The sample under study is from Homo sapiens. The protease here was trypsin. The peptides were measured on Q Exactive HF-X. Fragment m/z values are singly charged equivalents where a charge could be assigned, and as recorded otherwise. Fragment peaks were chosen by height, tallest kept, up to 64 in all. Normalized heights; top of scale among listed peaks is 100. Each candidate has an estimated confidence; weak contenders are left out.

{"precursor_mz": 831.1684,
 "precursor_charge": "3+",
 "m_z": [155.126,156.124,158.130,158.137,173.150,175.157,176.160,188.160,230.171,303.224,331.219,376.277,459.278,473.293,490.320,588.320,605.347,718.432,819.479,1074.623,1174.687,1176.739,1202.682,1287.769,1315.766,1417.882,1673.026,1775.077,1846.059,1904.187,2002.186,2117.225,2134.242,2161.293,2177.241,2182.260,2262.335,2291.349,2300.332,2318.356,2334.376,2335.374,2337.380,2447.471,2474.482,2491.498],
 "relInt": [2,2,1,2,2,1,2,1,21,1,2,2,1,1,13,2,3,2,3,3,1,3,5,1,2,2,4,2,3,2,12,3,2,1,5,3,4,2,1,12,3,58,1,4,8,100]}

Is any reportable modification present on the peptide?
Yes, namely a TMT 6/10/11-plex tag on the N-terminus, a TMT 6/10/11-plex tag on K4, a TMT 6/10/11-plex tag on K8, deamidation on N11 and a TMT 6/10/11-plex tag on K13.

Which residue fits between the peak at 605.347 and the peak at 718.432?
A gap of 113.085 fits leucine or isoleucine (L/I), residue mass 113.084.

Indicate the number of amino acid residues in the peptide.
Length: 13 residues.

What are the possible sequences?
* [TMT6plex]-TQEK[TMT6plex]EQIK[TMT6plex]TLN[Deamidated]NK[TMT6plex]	99%

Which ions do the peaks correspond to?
[(230.171, "whole tag"), (303.224, "a1"), (331.219, "b1"), (376.277, "y1"), (459.278, "b2"), (473.293, "b4^2+"), (490.320, "y2"), (588.320, "b3"), (605.347, "y3"), (718.432, "y4"), (819.479, "y5"), (1074.623, "b5"), (1174.687, "a6"), (1176.739, "y6"), (1202.682, "b6"), (1287.769, "a7"), (1315.766, "b7"), (1417.882, "y8"), (1673.026, "b8"), (1904.187, "y10"), (2002.186, "b11"), (2161.293, "y12"), (2491.498, "parent")]

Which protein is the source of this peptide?
Keratin, type II cytoskeletal 8 (KRT8, P05787), residues 89 to 101.

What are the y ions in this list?
y1, y2, y3, y4, y5, y6, y8, y10 and y12.

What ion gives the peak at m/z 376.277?
m/z 376.277, ion y1, the last residue (K), charge 1+.

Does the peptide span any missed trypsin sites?
2 skipped, after K4 and K8.